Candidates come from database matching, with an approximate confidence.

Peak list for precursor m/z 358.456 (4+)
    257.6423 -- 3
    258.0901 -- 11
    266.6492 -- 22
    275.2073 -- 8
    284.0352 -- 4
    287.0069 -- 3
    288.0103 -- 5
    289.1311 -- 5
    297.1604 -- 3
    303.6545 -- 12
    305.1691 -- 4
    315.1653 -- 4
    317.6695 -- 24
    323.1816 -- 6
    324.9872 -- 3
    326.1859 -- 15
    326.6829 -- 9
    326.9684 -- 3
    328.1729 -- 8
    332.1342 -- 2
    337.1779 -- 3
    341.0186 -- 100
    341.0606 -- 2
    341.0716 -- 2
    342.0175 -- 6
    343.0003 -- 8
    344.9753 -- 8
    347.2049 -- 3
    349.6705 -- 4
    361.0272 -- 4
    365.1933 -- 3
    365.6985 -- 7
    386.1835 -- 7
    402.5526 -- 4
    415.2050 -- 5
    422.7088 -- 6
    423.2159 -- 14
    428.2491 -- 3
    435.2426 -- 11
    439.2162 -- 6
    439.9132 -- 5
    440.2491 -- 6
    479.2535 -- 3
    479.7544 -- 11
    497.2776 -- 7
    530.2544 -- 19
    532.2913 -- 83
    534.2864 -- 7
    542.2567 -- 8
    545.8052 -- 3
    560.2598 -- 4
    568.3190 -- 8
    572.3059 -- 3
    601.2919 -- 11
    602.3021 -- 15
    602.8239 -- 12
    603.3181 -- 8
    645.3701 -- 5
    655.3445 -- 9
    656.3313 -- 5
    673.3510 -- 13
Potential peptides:
  IIDKNTTIPC[Carbamidomethyl]KK, firm
Mods: carbamidomethylation on C10 | Bond coverage: 6 of 11 | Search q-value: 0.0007 | Protein: Chaperone protein DnaK (dnaK, P95334)
Matched peaks:
y4 532.2913
y4²⁺ 266.6492
y10²⁺ 602.8239
y3 435.2426
y2 275.2073
int PC[Carbamidomethyl]K 386.1835
y11³⁺+i 440.2491
y5 645.3701
y11³⁺ 439.9132

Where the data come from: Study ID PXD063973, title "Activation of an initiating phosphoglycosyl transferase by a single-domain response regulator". The sample was taken from Myxococcus xanthus DK 1622. Sample conditions: strain: DK1622 background; material: cells. The peptides result from digestion with trypsin. Fragmentation was carried out by HCD, with Orbitrap Exploris 480 as the instrument.